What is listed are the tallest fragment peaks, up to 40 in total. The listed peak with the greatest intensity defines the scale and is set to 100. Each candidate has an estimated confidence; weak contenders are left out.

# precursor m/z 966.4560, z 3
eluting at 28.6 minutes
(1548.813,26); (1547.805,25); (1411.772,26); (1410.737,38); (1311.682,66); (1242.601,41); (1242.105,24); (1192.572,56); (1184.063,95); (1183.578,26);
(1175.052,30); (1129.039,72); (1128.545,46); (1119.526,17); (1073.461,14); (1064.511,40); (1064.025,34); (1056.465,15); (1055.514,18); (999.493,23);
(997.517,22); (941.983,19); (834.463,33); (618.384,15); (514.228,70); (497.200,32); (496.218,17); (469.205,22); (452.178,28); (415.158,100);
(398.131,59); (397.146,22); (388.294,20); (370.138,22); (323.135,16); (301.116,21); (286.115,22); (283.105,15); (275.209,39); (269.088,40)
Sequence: (ac)-SGNNVQEEDSTFHVSNLYSETEIKK [0.99]
Mods: acetylation on the N-terminus; Precursor mass error: +3.4 ppm; Share of listed intensity explained: 77%; Cleavages seen: 14 of 24; Neutral mass: 2896.346 Da; Residues whose order the peaks leave open: S1-N3, S10-F12, H13-V14, S15-L17, S19-E20, T21-E22
Assigned peaks:
(1548.813,26) "y13 13C"; (1547.805,25) "y13"; (1411.772,26) "none"; (1410.737,38) "none"; (1311.682,66) "y11"; (1242.601,41) "y21++ 13C"; (1242.105,24) "y21++"; (1192.572,56) "y20++"; (1184.063,95) "y20-NH3++"; (1183.578,26) "none";
(1175.052,30) "none"; (1129.039,72) "y19++ 13C"; (1128.545,46) "y19++"; (1119.526,17) "y19-H2O++"; (1073.461,14) "none"; (1064.511,40) "none"; (1064.025,34) "y18++"; (1056.465,15) "none"; (1055.514,18) "y18-NH3++"; (999.493,23) "y17++";
(997.517,22) "y8"; (941.983,19) "y16++"; (834.463,33) "y7"; (618.384,15) "y5"; (514.228,70) "b5"; (497.200,32) "b5-NH3"; (496.218,17) "b5-H2O"; (469.205,22) "none"; (452.178,28) "none"; (415.158,100) "b4";
(398.131,59) "b4-NH3"; (397.146,22) "b4-H2O"; (388.294,20) "y3"; (370.138,22) "none"; (323.135,16) "none"; (301.116,21) "b3"; (286.115,22) "int. GNN"; (283.105,15) "b3-H2O"; (275.209,39) "y2"; (269.088,40) "none"

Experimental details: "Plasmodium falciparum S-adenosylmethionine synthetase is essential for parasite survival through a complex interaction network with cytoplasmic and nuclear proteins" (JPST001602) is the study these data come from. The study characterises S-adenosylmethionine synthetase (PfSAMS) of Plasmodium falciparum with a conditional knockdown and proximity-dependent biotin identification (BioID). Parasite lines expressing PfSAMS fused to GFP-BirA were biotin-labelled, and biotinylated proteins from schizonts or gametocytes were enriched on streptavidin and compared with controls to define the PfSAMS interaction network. The sample: organism: Plasmodium falciparum; strain: NF54; extract: streptavidin pull-down of biotinylated proteins; method: nanoLC-MS/MS Orbitrap Exploris 480 DDA positive mode. Digestion protease: trypsin. Fragmentation by HCD.